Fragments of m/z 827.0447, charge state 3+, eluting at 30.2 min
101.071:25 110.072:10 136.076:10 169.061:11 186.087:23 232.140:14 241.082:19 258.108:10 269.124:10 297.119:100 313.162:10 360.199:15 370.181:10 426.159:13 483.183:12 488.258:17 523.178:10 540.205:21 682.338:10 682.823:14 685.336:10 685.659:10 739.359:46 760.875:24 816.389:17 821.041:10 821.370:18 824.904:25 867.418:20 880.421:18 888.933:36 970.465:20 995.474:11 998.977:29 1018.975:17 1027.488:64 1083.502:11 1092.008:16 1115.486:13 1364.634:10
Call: [Gln->pyro-Glu]-QGQEGGYQQRPSGQQQGGHQQGR (0.99)
Mods: cyclisation to pyroglutamate on the N-terminus
Chemical formula: C99H151N39O37
Calculated mass: 2478.1133 Da
Precursor mass error: -0.4 ppm
Intensity explained: 95%
Source protein: Protein argonaute-2 (AGO2, Q9VUQ5)
Organism: Drosophila melanogaster
Neutral mass: 2478.112 Da
Stretches of unproven order: Q1-G2, P11-Q14, G22-R23
Assignments:
y2 +GR 232.140
y3 +Q 360.199
y4 +Q 488.258
y5²⁺ +H 313.162
y6 +G 682.338
y7 +G 739.359
y7²⁺ 370.181
y8 +Q 867.418
y9 +Q 995.474
y13 1364.634
y13²⁺ 682.823
y14²⁺ +R 760.875
y15²⁺ +Q 824.904
y16²⁺ +Q 888.933
y17²⁺ +Y 970.465
y18²⁺ +G 998.977
y19²⁺ +G 1027.488
y20²⁺ +E 1092.008
b2 +[Gln->pyro-Glu]-QG 169.061
b3 +Q 297.119
b4 +E 426.159
b5 +G 483.183
b6 +G 540.205
b10 1115.486
y15-NH3²⁺ 816.389
y16-NH3²⁺ 880.421
y19-NH3²⁺ 1018.975
y20-NH3²⁺ 1083.502
b6-NH3 523.178
a3 269.124
precursor-H2O³⁺ 821.041
precursor-NH3³⁺ 821.370
internal-GQ 186.087
internal-QE 258.108
Imm-Q 101.071
Imm-H 110.072
Imm-Y 136.076

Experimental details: Sample organism: Drosophila melanogaster. The proteins were cleaved with trypsin. Instrument used: Q Exactive. Fragmentation used: HCD.